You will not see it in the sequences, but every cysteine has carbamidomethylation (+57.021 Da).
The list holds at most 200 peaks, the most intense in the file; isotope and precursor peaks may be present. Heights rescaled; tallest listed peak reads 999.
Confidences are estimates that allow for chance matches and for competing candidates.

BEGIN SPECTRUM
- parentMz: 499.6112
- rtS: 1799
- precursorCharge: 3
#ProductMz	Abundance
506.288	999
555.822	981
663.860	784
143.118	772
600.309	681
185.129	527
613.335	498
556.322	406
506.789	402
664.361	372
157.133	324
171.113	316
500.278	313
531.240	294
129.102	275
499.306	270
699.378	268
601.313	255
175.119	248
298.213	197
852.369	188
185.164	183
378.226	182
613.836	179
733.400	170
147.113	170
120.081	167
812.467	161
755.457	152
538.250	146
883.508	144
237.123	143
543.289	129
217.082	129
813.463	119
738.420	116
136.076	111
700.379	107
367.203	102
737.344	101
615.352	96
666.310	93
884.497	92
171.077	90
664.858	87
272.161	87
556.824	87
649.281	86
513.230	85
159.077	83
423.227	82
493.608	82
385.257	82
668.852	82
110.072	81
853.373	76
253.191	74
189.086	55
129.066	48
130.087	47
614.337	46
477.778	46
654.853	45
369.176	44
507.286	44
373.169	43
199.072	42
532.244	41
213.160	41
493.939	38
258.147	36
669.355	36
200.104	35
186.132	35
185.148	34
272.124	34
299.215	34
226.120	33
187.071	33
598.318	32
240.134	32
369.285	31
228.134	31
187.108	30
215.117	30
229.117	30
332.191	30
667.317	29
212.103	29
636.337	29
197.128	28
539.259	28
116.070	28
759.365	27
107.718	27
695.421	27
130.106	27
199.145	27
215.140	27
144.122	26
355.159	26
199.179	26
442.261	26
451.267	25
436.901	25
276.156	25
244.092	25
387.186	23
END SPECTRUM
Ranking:
1. GLTDVGAQPVEVRR | very strong
Modifications: none; Chemical formula: C63H109N21O21; Precursor mass error: +0.7 ppm; Explained intensity: 51%; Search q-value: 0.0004; Protein: Pyridoxal 5'-phosphate synthase subunit PdxT (pdxT, Q0RNV0); Location: 21-34; Observed mass: 1495.812 Da; Residues whose order the peaks leave open: G1-L2, P9-R13
Marked peaks: 175.119 (y1 +R); 755.457 (y6); 378.226 (y6++); 883.508 (y7 +Q); 442.261 (y7++); 477.778 (y8++ +A); 506.288 (y9++ +G); 555.822 (y10++ +V); 613.335 (y11++ +D); 663.860 (y12++ +T); 171.113 (b2 +GL); 272.161 (b3 +T); 387.186 (b4 +D); 738.420 (y6-NH3); 654.853 (y12-H2O++); 369.176 (b4-H2O); 143.118 (a2); 493.608 (prec-H2O+++); 129.066 (internal-GA); 189.086 (internal-TD-CO); 197.128 (internal-PV); 199.072 (internal-TD-H2O); 200.104 (internal-AQ); 215.140 (internal-LT); 217.082 (internal-TD); 226.120 (internal-QP); 228.134 (internal-VGA); 229.117 (internal-VE); 272.124 (internal-DVG); 373.169 (internal-TDVG); 144.122 (a2 isotope); 493.939 (prec-H2O+++ isotope); 506.789 (y9++ isotope); 507.286 (y9++ 2nd isotope); 556.322 (y10++ isotope); 556.824 (y10++ 2nd isotope); 613.836 (y11++ isotope); 614.337 (y11++ 2nd isotope); 664.361 (y12++ isotope); 664.858 (y12++ 2nd isotope)

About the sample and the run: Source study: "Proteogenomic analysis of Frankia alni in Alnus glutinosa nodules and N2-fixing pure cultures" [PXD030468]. The sample under study is from Frankia alni. The sample: strain: ACN14a. The proteins had been digested by trypsin. Data were collected on Q Exactive HF.